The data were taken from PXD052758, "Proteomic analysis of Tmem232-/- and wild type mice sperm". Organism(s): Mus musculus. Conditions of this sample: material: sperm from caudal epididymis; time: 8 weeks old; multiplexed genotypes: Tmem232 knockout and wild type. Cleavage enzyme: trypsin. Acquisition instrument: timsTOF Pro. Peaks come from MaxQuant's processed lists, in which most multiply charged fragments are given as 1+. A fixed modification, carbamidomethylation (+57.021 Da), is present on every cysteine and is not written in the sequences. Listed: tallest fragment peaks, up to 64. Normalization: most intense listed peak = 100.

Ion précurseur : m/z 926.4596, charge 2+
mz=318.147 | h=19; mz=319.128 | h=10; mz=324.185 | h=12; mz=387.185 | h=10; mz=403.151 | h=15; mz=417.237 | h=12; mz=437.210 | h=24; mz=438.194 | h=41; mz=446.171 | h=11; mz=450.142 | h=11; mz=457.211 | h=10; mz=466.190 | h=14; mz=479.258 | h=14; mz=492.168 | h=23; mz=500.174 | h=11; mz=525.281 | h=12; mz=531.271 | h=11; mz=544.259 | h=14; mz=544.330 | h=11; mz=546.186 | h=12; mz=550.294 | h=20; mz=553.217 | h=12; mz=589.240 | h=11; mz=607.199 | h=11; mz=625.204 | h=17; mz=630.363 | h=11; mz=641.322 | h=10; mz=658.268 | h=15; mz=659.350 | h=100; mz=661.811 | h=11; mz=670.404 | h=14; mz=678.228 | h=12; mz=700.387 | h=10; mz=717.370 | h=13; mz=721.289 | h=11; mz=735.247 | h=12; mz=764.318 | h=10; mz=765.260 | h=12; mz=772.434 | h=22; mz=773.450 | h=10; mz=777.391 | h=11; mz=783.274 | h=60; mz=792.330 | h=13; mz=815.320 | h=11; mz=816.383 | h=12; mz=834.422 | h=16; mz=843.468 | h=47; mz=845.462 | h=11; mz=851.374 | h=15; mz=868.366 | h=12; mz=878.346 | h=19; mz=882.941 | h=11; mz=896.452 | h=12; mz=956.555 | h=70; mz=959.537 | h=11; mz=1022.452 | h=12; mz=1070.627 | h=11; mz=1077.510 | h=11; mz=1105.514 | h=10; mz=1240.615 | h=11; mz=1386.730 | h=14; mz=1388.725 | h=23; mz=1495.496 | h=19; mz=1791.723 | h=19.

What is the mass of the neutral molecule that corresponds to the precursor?
(m/z − 1.00728) × 2 = 1850.905 Da.

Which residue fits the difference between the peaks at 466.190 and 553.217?
The gap equals 87.027 and corresponds to serine (S), which has a residue mass of 87.032.

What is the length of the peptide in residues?
The peptide is 17 residues long.

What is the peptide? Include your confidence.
{"SASGYSDDILAIDHLFK": "99%"}

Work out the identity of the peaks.
int. AIDH = 437.210 | a5 = 438.194 | b5 = 466.190 | int. IDHL = 479.258 | y4 = 544.330 | b6 = 553.217 | y5 = 659.350 | b8-H2O = 765.260 | y6 = 772.434 | b8 = 783.274 | y7 = 843.468 | b9-H2O = 878.346 | y16++ = 882.941 | y8 = 956.555 | y12 = 1386.730

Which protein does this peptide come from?
EF-hand calcium-binding domain-containing protein 3 (Efcab3, Q80X60), residues 292 to 308.